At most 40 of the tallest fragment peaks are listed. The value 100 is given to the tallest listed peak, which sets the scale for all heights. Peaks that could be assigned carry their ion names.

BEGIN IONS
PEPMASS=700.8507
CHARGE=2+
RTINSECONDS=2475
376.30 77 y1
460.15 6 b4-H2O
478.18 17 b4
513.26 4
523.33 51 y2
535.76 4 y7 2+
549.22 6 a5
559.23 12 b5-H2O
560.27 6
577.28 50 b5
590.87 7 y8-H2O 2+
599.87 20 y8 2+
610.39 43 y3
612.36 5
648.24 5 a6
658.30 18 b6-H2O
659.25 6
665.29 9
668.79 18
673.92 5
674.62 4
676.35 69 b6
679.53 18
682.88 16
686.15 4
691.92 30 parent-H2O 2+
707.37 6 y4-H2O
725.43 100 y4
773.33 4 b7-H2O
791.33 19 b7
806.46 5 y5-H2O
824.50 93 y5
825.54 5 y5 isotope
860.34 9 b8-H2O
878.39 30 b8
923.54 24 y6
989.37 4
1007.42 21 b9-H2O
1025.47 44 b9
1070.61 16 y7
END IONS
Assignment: DSQM[Oxidation]VVDSFK[TMT6plex]
Estimated confidence: 99%
Precursor error: +0.9 ppm
Matched intensity: 89%
Bonds covered: 8 of 9
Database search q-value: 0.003
Observed mass: 1399.687 Da
Residues the ladder does not order: D1-S2

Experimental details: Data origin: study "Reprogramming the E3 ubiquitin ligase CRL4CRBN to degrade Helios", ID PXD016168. Organism: Homo sapiens. Conditions of this sample: run type: fraction series; strain: Jurkat; material: cells; health: T-cell acute lymphoblastic leukemia cell line; time: 4 hours; tmt channels: vehicle (DMSO) x3, ALV1 1 µM, ALV2 1 µM; fraction: 3. Digested with trypsin. Tandem mass spectra were obtained on Orbitrap Fusion Lumos by means of CID fragmentation. The fragment scans are low resolution (about ±0.5 m/z).